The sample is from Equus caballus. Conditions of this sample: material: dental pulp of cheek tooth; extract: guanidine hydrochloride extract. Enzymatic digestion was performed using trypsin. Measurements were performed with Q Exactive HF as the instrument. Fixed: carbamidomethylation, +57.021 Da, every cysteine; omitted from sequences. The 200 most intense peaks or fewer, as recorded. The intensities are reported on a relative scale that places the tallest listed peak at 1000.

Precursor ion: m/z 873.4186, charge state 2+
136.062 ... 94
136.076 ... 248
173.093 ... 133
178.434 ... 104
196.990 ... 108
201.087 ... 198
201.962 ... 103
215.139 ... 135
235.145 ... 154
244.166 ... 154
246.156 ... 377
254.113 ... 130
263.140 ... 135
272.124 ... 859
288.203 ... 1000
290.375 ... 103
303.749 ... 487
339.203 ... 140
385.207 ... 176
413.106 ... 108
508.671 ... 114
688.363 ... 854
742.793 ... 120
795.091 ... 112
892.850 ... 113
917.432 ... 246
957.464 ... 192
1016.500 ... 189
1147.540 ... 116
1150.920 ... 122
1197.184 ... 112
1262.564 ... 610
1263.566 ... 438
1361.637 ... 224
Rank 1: EAALVDMVNDGVEDLR
Posterior probability: 0.90
Monoisotopic mass: 1744.8302 Da
Share of listed intensity explained: 61%
Cleavages seen: 9 of 15
Protein: Glutathione S-transferase (LOC100053249, F6VSN2)
Organism: Equus caballus
Observed mass: 1744.823 Da
Order not shown by the fragments: E1-A2, N9-D10, G11-D14, L15-R16
Marked peaks: 288.203 -> y(2); 688.363 -> y(6); 917.432 -> y(8); 1016.500 -> y(9); 1147.540 -> y(10); 1262.564 -> y(11); 1361.637 -> y(12); 201.087 -> b(2); 272.124 -> b(3); 385.207 -> b(4); 254.113 -> b(3)-H2O; 173.093 -> a(2); 1263.566 -> y(11) 13C